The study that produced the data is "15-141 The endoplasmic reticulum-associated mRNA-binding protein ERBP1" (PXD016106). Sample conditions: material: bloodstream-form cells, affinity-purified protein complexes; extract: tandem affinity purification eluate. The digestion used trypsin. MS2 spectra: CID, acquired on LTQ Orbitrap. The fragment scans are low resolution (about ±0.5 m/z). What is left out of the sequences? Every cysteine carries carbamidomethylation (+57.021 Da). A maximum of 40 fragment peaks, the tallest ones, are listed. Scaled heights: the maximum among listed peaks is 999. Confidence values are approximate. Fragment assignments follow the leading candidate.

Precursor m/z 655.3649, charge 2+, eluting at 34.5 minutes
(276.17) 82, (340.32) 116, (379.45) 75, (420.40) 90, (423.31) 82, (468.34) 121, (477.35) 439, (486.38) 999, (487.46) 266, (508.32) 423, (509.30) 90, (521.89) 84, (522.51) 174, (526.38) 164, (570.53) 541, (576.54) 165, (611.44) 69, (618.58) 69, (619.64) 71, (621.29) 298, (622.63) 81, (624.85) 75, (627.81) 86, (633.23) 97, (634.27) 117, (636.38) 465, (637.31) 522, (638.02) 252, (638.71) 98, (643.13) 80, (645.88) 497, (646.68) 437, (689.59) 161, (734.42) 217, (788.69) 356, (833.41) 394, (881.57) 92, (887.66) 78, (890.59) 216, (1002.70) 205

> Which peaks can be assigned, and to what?
y2+ at 276.17, y4+ at 420.40, y5+ at 477.35, y6+ at 576.54, y7+ at 689.59, y8+ at 788.69, y9+ at 887.66, y10+ at 1002.70, y11++ at 570.53, b4+ at 423.31, b5+ at 522.51, b6+ at 621.29, b7+ at 734.42, b8+ at 833.41, b9+ at 890.59, p-H2O++ at 645.88

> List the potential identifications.
AVHDVVLVGGSTR, 99%

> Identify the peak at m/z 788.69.
The peak at m/z 788.69 is the ion y8+, which here means the last 8 residues (VLVGGSTR), charge 1+.

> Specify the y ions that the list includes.
y2, y4, y5, y6, y7, y8, y9, y10 and y11.